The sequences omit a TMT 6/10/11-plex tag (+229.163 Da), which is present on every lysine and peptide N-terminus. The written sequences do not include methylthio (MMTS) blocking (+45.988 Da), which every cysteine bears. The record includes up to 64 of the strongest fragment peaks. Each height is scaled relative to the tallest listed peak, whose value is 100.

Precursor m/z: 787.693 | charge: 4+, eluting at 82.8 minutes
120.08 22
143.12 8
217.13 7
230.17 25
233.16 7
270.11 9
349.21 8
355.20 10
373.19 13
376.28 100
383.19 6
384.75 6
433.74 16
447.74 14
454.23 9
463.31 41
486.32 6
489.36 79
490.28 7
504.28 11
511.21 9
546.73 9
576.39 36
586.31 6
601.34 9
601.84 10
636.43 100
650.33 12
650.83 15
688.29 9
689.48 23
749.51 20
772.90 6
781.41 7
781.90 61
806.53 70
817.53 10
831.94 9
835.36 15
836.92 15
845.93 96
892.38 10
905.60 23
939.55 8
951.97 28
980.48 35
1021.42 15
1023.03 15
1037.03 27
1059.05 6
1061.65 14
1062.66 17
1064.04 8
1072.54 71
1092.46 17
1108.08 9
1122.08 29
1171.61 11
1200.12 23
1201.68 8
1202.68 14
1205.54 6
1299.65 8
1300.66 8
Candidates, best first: {"Y(ph)NTFGEALKQPDGIAVVGIFLK": "high"}
PTMs: phosphorylation on Y1; Explained intensity: 70%; Bond coverage: 18 of 21; Protein match: Carbonic anhydrase 3 (Ca3, P16015); Protein positions: 127-148; Organism: Mus musculus; Order not shown by the fragments: Y1-T3, P11-D12
Annotation:
* 376.28 = y1
* 489.36 = y2
* 636.43 = y3
* 749.51 = y4
* 806.53 = y5
* 905.60 = y6
* 688.29 = b3
* 835.36 = b4
* 892.38 = b5
* 1021.42 = b6
* 1092.46 = b7
* 1205.54 = b8
* 781.90 = b9²⁺
* 845.93 = b10²⁺
* 951.97 = b12²⁺
* 980.48 = b13²⁺
* 1037.03 = b14²⁺
* 1072.54 = b15²⁺
* 1122.08 = b16²⁺
* 1171.61 = b17²⁺
* 1200.12 = b18²⁺
* 772.90 = b9-H2O²⁺
* 836.92 = b10-H2O²⁺
* 1064.04 = b15-NH3²⁺
* 270.11 = internal PDG
* 383.19 = internal PDGI
* 454.23 = internal PDGIA
* 486.32 = internal KQ
* 120.08 = immonium F
* 230.17 = intact tag

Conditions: Sample organism: Mus musculus. Experimental condition: strain: C57BL/6J; material: quadriceps muscle; extract: TiO2 phosphopeptide enrichment (acetyl-lysine flow-through); sex: female; mixed groups: young, aged, aged + Corylin, pooled reference. The protease used was trypsin. Instrument = Orbitrap Fusion Lumos.